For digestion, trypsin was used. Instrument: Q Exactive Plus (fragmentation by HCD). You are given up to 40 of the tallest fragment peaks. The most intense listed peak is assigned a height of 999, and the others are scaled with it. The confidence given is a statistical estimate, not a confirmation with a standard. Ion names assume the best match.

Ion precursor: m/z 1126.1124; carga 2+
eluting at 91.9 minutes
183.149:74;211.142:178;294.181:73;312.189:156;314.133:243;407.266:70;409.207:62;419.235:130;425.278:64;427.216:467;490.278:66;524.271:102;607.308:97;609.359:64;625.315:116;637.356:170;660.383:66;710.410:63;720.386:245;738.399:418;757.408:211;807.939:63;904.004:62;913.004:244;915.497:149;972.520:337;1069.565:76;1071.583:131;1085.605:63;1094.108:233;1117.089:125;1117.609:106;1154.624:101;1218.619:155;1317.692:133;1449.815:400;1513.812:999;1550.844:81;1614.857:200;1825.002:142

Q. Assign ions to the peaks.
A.
ion	m/z
y(3)	419.235
y(4)	490.278
y(6)	660.383
y(9)	915.497
y(10)	972.520
y(11)	1071.583
y(12)	1218.619
y(13)	1317.692
y(15)	1513.812
y(15)++	757.408
y(16)	1614.857
y(16)++	807.939
y(18)	1825.002
y(18)++	913.004
y(21)++	1069.565
b(2)	211.142
b(3)	312.189
b(4)	427.216
b(5)	524.271
b(6)	637.356
b(7)	738.399
y(12)-CH4SO	1154.624
y(15)-CH4SO	1449.815
y(18)-H2O++	904.004
b(3)-H2O	294.181
b(4)-H2O	409.207
b(7)-H2O	720.386
a(2)	183.149
a(6)	609.359
precursor-CH4SO++	1094.108
precursor-H2O++	1117.089
precursor-NH3++	1117.609
int(PTD)	314.133
int(PTDPLT)	625.315

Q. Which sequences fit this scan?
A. {"LPTDPLTPVVM(ox)VGPGTGLAPFR": "99%"}

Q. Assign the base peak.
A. m/z: 1513.812 | Ion: y(15) | Description: the last 15 residues (PVVMVGPGTGLAPFR), charge 1+

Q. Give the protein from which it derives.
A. NADPH--cytochrome P450 reductase (AXG93_3786s1130, A0A176VZK1), residues 624 to 645; it is shared, with other genes numbering 1.